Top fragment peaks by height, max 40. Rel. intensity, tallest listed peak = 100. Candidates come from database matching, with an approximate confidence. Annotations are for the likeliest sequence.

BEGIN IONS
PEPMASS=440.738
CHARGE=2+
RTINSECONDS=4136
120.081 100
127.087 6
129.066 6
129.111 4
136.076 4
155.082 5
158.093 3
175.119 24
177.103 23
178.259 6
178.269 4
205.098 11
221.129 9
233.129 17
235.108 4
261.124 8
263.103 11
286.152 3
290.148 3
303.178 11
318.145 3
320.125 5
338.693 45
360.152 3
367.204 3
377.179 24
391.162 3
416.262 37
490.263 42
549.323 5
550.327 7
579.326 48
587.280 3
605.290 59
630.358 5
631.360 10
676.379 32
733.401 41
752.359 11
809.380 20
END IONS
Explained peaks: y1+ +R = 175.119, y2+ +Q = 303.178, y3+ +I = 416.262, y4+ +Y = 579.326, y5+ +P = 676.379, y5++ = 338.693, y6+ +G = 733.401, y6++ = 367.204, b2+ +FG = 205.098, y1-NH3+ = 158.093, y2-NH3+ = 286.152, a2+ = 177.103, internal-GP-CO = 127.087, internal-GP = 155.082, internal-PY-CO = 233.129, internal-PY = 261.124, internal-GPY = 318.145, immonium F = 120.081, immonium Y = 136.076
Peptide: FGPYIQR
How sure: confident, 99%
Mods: none
Chemical formula: C42H61N11O10
Calculated mass: 879.4603 Da
Matched intensity: 63%
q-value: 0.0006
Organism: Rhizobium etli
Measured neutral mass: 879.461 Da
Apparently also in the isolation window: AGFDLSDR (2+), giving b2+ = 129.066, y2+ = 290.148, y3+ = 377.179, b4+ = 391.162, y4+ = 490.263, y5+ = 605.290, y6+ = 752.359, y7+ = 809.380

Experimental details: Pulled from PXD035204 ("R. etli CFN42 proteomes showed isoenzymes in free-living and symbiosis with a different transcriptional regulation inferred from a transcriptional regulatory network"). This one is from Rhizobium etli CFN 42. Sample details: strain: CFN42; material: free-living cells; setting: free-living culture; time: 6 h growth; medium: minimal medium with ammonium chloride and succinate. Digested with trypsin. Run on LTQ, fragmented with HCD.